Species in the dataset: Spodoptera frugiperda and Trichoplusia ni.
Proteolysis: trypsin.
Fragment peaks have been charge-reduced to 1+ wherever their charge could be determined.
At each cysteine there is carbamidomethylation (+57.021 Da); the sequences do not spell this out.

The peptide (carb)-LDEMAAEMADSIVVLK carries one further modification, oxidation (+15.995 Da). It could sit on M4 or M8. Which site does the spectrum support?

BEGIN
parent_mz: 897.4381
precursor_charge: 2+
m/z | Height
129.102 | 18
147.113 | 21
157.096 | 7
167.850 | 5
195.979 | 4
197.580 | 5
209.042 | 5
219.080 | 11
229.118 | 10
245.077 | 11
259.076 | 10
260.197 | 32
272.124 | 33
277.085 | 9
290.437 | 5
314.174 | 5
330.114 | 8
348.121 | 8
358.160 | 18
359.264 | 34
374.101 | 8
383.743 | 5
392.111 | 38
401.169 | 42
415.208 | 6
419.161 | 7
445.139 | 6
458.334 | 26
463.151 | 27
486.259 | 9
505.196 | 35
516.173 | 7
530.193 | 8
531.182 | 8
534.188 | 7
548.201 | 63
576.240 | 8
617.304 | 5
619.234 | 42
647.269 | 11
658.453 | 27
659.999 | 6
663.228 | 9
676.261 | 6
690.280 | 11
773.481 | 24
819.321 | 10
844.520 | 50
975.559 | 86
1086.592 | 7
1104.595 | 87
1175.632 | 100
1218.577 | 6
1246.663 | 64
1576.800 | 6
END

The ions y9 at 975.559, y10 at 1104.595 and y11 at 1175.632 fit M4 and not M8. The modification resides on M4; written in full, (carb)-LDEM(ox)AAEMADSIVVLK.

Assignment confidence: high
Ion assignments:
- 147.113: y1
- 260.197: y2
- 359.264: y3
- 458.334: y4
- 658.453: y6
- 773.481: y7
- 844.520: y8
- 975.559: y9
- 1104.595: y10
- 1175.632: y11
- 1246.663: y12
- 157.096: b1
- 272.124: b2
- 401.169: b3
- 548.201: b4
- 619.234: b5
- 690.280: b6
- 819.321: b7
- 1086.592: y10-H2O
- 530.193: b4-H2O
- 129.102: a1
- 219.080: int. M(ox)A
- 245.077: int. DE
- 259.076: int. EM(ox)-H2O
- 277.085: int. EM(ox)
- 330.114: int. EM(ox)A-H2O
- 348.121: int. EM(ox)A
- 374.101: int. DEM(ox)-H2O
- 392.111: int. DEM(ox)
- 419.161: int. EM(ox)AA
- 463.151: int. DEM(ox)A